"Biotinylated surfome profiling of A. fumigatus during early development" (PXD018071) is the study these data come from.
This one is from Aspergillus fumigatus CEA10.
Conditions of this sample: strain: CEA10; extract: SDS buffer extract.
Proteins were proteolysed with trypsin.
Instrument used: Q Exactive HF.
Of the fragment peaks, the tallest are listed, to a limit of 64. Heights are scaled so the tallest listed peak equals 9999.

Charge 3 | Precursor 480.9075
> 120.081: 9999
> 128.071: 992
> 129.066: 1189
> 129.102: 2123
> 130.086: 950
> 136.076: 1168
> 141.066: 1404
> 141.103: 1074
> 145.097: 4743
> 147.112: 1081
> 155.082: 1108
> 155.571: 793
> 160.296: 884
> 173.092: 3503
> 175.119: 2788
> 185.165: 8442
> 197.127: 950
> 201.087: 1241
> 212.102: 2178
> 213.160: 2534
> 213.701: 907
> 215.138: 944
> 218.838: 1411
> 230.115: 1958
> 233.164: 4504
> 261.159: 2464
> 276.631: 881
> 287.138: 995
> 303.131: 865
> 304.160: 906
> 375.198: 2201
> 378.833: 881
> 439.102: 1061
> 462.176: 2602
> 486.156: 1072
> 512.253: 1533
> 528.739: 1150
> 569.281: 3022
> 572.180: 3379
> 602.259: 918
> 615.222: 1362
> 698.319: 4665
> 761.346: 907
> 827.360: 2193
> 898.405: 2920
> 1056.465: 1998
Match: VLTAGTAEEGHAER
Posterior probability: 99%
Formula: C59H97N19O23; Bond coverage: 10 of 13; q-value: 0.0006; Protein match: Nephrocystin 3-like N-terminal domain-containing protein (KXV57_000471, A0A9P8N8D5); Position in protein: 1295-1308; Taxon: Aspergillus fumigatus; Observed mass: 1439.701 Da; Order not shown by the fragments: V1-L2, T3-A4, G5-T6
Peak identities:
> 120.081: 9999 <unassigned>
> 128.071: 992 <unassigned>
> 129.066: 1189 <unassigned>
> 129.102: 2123 <unassigned>
> 130.086: 950 <unassigned>
> 136.076: 1168 <unassigned>
> 141.066: 1404 <unassigned>
> 141.103: 1074 <unassigned>
> 145.097: 4743 <unassigned>
> 147.112: 1081 <unassigned>
> 155.082: 1108 <unassigned>
> 155.571: 793 <unassigned>
> 160.296: 884 <unassigned>
> 173.092: 3503 <unassigned>
> 175.119: 2788 <y1>
> 185.165: 8442 <a2>
> 197.127: 950 <unassigned>
> 201.087: 1241 <unassigned>
> 212.102: 2178 <TAG-H2O internal>
> 213.160: 2534 <b2>
> 213.701: 907 <unassigned>
> 215.138: 944 <unassigned>
> 218.838: 1411 <unassigned>
> 230.115: 1958 <TAG internal>
> 233.164: 4504 <unassigned>
> 261.159: 2464 <unassigned>
> 276.631: 881 <y5-NH3++>
> 287.138: 995 <y2-NH3>
> 303.131: 865 <unassigned>
> 304.160: 906 <y2>
> 375.198: 2201 <y3>
> 378.833: 881 <unassigned>
> 439.102: 1061 <unassigned>
> 462.176: 2602 <unassigned>
> 486.156: 1072 <unassigned>
> 512.253: 1533 <y4>
> 528.739: 1150 <y10++>
> 569.281: 3022 <y5>
> 572.180: 3379 <unassigned>
> 602.259: 918 <unassigned>
> 615.222: 1362 <unassigned>
> 698.319: 4665 <y6>
> 761.346: 907 <unassigned>
> 827.360: 2193 <y7>
> 898.405: 2920 <y8>
> 1056.465: 1998 <y10>